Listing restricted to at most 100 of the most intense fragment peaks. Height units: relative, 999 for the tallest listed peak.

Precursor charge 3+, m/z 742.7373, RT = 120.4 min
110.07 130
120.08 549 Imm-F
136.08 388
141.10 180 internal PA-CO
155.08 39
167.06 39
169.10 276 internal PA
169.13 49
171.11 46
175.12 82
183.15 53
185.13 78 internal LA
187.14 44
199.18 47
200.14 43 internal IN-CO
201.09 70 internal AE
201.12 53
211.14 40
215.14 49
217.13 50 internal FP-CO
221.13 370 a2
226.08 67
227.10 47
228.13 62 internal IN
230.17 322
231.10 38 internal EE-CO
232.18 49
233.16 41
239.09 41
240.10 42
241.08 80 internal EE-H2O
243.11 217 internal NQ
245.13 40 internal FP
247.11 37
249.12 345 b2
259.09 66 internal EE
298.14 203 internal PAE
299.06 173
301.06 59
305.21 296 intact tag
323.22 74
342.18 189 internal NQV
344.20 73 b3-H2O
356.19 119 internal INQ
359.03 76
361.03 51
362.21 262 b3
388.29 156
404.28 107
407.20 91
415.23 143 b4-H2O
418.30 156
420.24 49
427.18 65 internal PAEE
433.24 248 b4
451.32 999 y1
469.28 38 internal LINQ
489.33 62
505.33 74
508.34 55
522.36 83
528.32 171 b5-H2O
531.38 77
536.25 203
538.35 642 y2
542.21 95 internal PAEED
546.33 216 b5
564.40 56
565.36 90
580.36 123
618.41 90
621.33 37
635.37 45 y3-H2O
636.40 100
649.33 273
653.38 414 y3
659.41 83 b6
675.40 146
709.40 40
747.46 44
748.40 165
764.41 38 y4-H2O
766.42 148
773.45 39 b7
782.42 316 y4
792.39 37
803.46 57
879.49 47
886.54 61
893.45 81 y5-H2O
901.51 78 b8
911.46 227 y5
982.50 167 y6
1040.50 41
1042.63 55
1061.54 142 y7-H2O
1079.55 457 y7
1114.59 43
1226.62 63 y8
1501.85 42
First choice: TFLALINQVFPAEEDSK[TMTpro]
Confidence: 0.99
Modified residues: a TMTpro tag on K17; Chemical formula: C96[13C]7H161N21[15N]2O31; Explained intensity: 63%; Cleavages seen: 15 of 16; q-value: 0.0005; Species: Mus musculus; Observed mass: 2225.190 Da; Residues whose order the peaks leave open: T1-F2

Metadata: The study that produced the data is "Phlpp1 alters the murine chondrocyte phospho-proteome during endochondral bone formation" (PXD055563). Source organism: Mus musculus. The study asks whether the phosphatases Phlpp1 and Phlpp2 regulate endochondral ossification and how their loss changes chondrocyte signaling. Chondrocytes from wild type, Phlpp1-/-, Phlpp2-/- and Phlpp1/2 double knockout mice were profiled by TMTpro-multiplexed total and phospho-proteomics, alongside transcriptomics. Experimental condition: material: chondrocytes; extract: total protein (unenriched); fraction: 12. Proteolysis was carried out with trypsin. MS instrument: Orbitrap Fusion Lumos.